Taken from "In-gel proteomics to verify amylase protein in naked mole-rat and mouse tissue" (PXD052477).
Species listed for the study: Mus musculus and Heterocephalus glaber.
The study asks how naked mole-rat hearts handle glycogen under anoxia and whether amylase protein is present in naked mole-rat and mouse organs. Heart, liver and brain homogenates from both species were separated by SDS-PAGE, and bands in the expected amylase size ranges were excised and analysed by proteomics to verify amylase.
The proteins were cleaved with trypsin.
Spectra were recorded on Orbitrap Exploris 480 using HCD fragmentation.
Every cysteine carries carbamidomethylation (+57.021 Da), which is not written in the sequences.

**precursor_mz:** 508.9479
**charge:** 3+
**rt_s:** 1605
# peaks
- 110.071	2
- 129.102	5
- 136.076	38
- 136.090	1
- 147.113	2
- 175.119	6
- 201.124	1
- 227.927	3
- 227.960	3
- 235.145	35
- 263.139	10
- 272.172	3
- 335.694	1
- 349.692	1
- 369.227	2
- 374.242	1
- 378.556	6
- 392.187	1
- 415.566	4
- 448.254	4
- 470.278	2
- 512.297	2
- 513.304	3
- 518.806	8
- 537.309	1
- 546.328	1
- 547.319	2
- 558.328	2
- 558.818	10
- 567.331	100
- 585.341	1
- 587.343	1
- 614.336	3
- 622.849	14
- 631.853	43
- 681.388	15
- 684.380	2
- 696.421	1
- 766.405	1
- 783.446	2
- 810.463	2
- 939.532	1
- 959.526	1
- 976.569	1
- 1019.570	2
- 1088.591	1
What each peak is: 175.119 [y1], 448.254 [y4], 547.319 [y5], 684.380 [y6], 783.446 [y7], 470.278 [y8++], 518.806 [y9++], 567.331 [y10++], 378.556 [y10+++], 631.853 [y11++], 681.388 [y12++], 263.139 [b2], 392.187 [b3], 1019.570 [y9-NH3], 558.328 [y10-H2O++], 558.818 [y10-NH3++], 622.849 [y11-H2O++], 235.145 [a2], 587.343 [int(PPRVH)], 110.071 [imm. H], 136.076 [imm. Y]
Putative peptide: YVEPPRVHVSSVR, very strong
Elemental formula: C68H109N21O19 | Calculated monoisotopic mass: 1523.8209 Da | Precursor mass error: +0.7 ppm | Intensity explained: 87% | Cleavages seen: 10 of 12 | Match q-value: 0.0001 | Neutral mass: 1523.822 Da